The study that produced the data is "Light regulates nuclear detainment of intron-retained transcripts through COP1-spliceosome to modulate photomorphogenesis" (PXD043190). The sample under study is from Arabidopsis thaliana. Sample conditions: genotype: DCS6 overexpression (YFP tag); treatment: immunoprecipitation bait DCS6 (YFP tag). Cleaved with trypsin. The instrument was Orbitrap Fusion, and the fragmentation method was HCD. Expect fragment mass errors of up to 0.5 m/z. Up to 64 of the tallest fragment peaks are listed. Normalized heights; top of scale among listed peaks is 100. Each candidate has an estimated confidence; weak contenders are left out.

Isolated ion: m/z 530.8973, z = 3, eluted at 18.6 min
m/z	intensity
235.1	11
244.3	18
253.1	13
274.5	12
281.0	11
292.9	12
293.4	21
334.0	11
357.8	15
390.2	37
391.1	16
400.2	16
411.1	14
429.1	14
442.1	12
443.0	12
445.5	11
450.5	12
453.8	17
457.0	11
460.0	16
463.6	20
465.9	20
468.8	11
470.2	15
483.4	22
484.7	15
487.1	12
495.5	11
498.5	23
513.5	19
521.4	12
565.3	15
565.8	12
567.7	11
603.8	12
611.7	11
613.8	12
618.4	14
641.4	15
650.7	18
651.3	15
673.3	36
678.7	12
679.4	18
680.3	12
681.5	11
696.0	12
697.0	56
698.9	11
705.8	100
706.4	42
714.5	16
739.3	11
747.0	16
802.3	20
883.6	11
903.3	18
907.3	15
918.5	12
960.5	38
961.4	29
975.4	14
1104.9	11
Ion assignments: 400.2 -> y3+, 244.3 -> y4++, 673.3 -> y6+, 802.3 -> y7+, 903.3 -> y8+, 960.5 -> y9+, 650.7 -> y12++, 714.5 -> y13++, 975.4 -> b9+, 470.2 -> y4-NH3+, 705.8 -> y13-H2O++ or y13-NH3++, 961.4 -> y9+ M+1
Proposed peptides:
- YQDSHGTEGESPQR 99%
PTMs: none; Explained intensity: 29%; Cleavages seen: 9 of 13; Residues whose order the peaks leave open: D3-H5, P12-R14